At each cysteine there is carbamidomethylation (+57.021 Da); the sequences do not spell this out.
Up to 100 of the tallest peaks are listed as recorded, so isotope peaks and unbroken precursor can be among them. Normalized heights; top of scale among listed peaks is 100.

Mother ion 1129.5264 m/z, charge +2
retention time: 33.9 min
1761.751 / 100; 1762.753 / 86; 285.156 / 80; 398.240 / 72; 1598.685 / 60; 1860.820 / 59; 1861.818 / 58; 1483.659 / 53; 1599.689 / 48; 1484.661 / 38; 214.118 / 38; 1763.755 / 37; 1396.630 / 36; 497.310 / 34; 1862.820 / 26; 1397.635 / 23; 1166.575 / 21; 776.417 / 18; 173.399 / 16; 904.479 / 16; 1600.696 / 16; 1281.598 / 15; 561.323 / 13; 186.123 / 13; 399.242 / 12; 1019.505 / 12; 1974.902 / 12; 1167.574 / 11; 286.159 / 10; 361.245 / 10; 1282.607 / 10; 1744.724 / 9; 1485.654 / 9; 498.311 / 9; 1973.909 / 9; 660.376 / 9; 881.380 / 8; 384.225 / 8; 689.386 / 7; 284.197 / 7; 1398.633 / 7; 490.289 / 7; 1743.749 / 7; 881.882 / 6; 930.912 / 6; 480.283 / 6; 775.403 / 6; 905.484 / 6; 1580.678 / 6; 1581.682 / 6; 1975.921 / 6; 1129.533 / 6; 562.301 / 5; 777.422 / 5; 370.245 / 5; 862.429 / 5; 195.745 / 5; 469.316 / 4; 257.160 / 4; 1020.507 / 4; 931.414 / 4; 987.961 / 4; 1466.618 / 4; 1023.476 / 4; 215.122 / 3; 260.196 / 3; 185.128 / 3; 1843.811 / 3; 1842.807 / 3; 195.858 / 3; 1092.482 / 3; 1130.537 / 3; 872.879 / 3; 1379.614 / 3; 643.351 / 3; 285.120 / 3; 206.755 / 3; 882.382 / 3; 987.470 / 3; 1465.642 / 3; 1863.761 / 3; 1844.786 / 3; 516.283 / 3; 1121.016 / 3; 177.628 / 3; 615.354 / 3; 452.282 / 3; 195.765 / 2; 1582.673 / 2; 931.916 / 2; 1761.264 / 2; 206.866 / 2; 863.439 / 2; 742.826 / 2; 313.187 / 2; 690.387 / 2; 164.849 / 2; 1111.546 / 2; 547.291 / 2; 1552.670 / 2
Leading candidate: NVAIVYDSN(deam)DFDQSQAETLK
P(correct): 0.99
Other possibilities: none in contention
Mods: deamidation on N9
Molecular formula: C97H148N24O38
Mass error: -0.2 ppm
Share of listed intensity explained: 93%
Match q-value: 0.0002
Protein: Leucine-specific-binding protein (livK, A0A0D8FQH3)
Measured neutral mass: 2257.038 Da
Peak identities:
- int(AI), 185.128
- a2, 186.123
- b2, 214.118
- b2 isotope, 215.122
- a3, 257.160
- y2, 260.196
- int(VAI), 284.197
- b3, 285.156
- b3 isotope, 286.159
- y3, 361.245
- a4, 370.245
- b4, 398.240
- b4 isotope, 399.242
- a5, 469.316
- b5-NH3, 480.283
- y4, 490.289
- b5, 497.310
- b5 isotope, 498.311
- y5, 561.323
- b6-NH3, 643.351
- b6, 660.376
- y6, 689.386
- y6 isotope, 690.387
- b7, 775.403
- y7, 776.417
- y7 isotope, 777.422
- b8, 862.429
- b8 isotope, 863.439
- y15++, 881.380
- y15++ isotope, 881.882
- y15++ 2nd isotope, 882.382
- y8, 904.479
- y8 isotope, 905.484
- y16++, 930.912
- y16++ isotope, 931.414
- y16++ 2nd isotope, 931.916
- y9, 1019.505
- y9 isotope, 1020.507
- b10, 1092.482
- precursor-NH3++, 1121.016
- precursor++, 1129.533
- y10, 1166.575
- y10 isotope, 1167.574
- y11, 1281.598
- y11 isotope, 1282.607
- y12-NH3, 1379.614
- y12, 1396.630
- y12 isotope, 1397.635
- y12 2nd isotope, 1398.633
- y13-H2O, 1465.642
- y13-NH3, 1466.618
- y13, 1483.659
- y13 isotope, 1484.661
- y13 2nd isotope, 1485.654
- y14-H2O, 1580.678
- y14-H2O isotope, 1581.682
- y14-H2O 2nd isotope, 1582.673
- y14, 1598.685
- y14 isotope, 1599.689
- y14 2nd isotope, 1600.696
- y15-H2O, 1743.749
- y15-NH3, 1744.724
- y15, 1761.751
- y15 isotope, 1762.753
- y15 2nd isotope, 1763.755
- y16-H2O, 1842.807
- y16-H2O isotope, 1843.811
- y16, 1860.820
- y16 isotope, 1861.818
- y16 2nd isotope, 1862.820
- y17, 1973.909
- y17 isotope, 1974.902
- y17 2nd isotope, 1975.921

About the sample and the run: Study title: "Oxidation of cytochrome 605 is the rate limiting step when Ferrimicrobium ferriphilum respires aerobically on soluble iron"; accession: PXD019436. Taxonomy: Ferrimicrobium acidiphilum DSM 19497. Recorded for this sample: run type: fraction series; strain: DSM 19497; material: cells; fraction: basic reverse phase fraction 04. Enzyme used for proteolysis: trypsin. Setup: Orbitrap Fusion, HCD.